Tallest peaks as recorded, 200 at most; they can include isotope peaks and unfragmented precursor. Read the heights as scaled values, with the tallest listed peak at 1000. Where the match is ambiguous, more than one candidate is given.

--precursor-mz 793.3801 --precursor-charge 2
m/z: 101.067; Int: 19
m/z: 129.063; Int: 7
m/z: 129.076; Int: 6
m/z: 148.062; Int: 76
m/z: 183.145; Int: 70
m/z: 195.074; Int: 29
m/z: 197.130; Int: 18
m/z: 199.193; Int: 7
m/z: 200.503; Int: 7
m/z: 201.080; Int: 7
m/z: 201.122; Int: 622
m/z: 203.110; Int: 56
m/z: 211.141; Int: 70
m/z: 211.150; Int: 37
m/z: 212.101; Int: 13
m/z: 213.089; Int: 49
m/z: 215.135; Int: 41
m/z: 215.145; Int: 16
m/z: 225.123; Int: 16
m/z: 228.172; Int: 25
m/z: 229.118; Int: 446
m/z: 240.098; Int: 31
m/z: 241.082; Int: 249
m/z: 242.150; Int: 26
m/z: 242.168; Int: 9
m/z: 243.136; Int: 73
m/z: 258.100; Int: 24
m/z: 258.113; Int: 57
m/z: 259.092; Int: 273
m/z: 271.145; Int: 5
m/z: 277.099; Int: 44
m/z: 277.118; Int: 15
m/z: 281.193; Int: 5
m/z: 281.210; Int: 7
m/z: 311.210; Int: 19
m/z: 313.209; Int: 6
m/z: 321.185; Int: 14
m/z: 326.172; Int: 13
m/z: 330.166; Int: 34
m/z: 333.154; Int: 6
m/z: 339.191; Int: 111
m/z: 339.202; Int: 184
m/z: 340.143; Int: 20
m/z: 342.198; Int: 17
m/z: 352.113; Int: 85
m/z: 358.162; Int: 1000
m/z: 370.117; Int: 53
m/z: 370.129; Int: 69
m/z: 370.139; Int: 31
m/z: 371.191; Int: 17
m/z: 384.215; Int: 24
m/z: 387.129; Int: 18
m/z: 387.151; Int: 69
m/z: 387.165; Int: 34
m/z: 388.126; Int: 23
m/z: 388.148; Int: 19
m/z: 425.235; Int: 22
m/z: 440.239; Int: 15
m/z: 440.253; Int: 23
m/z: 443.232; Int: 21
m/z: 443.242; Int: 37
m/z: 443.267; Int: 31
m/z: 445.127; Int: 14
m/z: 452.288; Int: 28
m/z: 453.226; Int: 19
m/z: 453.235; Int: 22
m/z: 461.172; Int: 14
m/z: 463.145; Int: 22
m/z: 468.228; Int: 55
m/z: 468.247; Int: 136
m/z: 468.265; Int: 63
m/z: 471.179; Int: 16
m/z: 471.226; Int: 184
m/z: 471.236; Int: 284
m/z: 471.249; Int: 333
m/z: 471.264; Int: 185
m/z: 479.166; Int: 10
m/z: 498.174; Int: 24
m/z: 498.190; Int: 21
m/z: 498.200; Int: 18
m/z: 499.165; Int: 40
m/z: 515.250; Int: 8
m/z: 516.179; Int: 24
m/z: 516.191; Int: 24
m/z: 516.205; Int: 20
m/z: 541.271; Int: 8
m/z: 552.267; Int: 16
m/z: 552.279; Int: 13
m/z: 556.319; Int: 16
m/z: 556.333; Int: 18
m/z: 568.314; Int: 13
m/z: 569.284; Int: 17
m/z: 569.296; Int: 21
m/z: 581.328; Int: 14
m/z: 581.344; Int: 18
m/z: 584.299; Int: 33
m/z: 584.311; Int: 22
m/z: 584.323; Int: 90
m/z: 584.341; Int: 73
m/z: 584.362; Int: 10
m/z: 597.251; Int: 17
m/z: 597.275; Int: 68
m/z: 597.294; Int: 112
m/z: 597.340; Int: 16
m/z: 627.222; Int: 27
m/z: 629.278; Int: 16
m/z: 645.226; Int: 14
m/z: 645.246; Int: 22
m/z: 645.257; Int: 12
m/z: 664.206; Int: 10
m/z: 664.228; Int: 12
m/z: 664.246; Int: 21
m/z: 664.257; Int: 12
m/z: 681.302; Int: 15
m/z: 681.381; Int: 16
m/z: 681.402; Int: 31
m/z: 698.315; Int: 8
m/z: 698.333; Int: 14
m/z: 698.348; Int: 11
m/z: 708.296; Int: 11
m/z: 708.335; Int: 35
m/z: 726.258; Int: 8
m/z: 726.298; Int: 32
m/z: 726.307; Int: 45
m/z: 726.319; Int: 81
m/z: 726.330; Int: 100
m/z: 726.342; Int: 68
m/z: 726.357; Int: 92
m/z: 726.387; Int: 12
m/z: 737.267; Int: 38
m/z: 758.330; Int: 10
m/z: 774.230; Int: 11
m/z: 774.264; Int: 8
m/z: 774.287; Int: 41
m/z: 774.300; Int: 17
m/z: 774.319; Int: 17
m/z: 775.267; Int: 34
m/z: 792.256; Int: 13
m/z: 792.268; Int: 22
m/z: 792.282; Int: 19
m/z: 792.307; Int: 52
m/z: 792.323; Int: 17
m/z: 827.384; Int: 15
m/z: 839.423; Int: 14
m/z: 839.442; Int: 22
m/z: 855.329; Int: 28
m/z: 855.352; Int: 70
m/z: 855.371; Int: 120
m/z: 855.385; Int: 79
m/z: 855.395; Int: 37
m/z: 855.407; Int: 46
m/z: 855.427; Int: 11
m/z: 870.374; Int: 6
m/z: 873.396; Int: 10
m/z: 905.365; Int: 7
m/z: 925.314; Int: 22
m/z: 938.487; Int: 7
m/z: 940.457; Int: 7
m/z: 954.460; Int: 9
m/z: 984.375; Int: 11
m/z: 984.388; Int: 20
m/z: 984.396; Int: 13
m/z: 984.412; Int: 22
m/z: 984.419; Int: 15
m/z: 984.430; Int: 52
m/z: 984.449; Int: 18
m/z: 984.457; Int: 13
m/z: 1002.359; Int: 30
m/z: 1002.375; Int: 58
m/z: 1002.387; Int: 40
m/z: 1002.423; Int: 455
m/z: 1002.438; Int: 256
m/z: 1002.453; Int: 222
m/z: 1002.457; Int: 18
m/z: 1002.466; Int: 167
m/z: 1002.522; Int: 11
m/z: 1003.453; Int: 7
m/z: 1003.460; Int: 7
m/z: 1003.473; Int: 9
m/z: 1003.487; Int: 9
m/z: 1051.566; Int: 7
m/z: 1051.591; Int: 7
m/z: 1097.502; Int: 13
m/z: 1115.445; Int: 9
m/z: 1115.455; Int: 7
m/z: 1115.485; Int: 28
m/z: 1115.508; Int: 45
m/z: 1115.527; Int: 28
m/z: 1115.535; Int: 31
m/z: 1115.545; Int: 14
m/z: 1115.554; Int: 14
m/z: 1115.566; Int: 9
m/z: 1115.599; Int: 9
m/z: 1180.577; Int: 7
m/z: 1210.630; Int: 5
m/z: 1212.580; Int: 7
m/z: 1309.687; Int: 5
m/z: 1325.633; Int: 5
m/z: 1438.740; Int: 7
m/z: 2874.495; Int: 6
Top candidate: DIEIIPIQEEEEE (confidence 99%)
Formula: C68H108N14O29; Error: +3.1 ppm; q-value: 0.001; Protein: B-lymphocyte antigen CD20 (MS4A1, P11836); Residues: 261-273; Neutral mass: 1584.746 Da; Order not fixed by the main ion series: D1-I2, I7-Q8
Identified fragments: y1 at 148.06, a2 at 201.12, b2 at 229.12, int IQ at 242.15, y2-H2O at 259.09, y2 at 277.10, a3 at 330.17, int PIQ at 339.20, b3-H2O at 340.14, b3 at 358.16, int IQE at 371.19, int QEE at 387.15, int IPIQ at 452.29, b4-H2O at 453.24, int PIQE at 468.25, b4 at 471.25, int QEEE at 516.19, a5 at 556.33, b5 at 584.32, y5 at 664.23, b6 at 681.38, int PIQEEE at 726.33, y6-H2O at 774.29, y6-NH3 at 775.27, y7 at 905.37, y8-H2O at 984.41, y8 at 1002.42, b9 at 1051.57, y9-H2O at 1097.50, y9 at 1115.51

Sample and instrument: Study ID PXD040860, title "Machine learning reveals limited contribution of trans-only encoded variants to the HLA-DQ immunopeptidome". Species: Homo sapiens. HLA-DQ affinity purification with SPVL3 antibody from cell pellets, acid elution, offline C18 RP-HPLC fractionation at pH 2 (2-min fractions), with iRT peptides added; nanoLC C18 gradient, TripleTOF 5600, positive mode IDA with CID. Sample details: run type: fraction series; strain: IHW09031; material: HLA-homozygous B lymphoblastoid cells; medium: RPMI with 15% fetal bovine serum and sodium pyruvate; extract: HLA-DQ-bound peptides (SPVL3 antibody affinity eluate); fraction: RP-HPLC fraction 23. The experiment did not involve protease digestion of the sample. Mass spectrometer: TripleTOF 5600.